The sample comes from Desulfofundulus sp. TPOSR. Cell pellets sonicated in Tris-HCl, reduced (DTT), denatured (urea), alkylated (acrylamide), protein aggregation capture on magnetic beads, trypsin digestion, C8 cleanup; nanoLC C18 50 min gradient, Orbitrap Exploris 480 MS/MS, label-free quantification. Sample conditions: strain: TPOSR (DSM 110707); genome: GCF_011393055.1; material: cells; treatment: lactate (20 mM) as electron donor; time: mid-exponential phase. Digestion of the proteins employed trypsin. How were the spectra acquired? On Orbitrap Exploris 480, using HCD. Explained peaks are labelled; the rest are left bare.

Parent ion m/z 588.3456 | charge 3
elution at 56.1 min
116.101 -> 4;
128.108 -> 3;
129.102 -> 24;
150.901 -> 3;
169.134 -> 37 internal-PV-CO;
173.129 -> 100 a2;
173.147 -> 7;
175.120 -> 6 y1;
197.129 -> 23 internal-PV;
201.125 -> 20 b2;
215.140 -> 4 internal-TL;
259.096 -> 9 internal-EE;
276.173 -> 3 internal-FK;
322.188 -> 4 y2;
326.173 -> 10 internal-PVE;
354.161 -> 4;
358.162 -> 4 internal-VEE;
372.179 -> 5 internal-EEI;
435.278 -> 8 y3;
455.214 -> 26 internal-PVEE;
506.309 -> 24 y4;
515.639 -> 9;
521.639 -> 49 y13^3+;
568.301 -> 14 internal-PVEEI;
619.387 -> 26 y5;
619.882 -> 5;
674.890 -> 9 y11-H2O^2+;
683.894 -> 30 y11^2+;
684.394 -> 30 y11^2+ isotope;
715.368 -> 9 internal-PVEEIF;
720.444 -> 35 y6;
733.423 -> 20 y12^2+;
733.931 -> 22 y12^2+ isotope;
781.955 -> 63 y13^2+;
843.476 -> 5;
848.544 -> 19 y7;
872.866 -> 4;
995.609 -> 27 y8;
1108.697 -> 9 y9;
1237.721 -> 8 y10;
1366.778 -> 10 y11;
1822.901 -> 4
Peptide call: SLPVEEIFKTLALFR (prob. 0.99)
Mass error: +6.8 ppm
Bonds covered: 13 of 14
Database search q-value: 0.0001
Protein match: Biotin synthase (bioB, A0A1M6BQX3)
Residues: 246-260
Neutral mass: 1762.015 Da
Order not shown by the fragments: S1-L2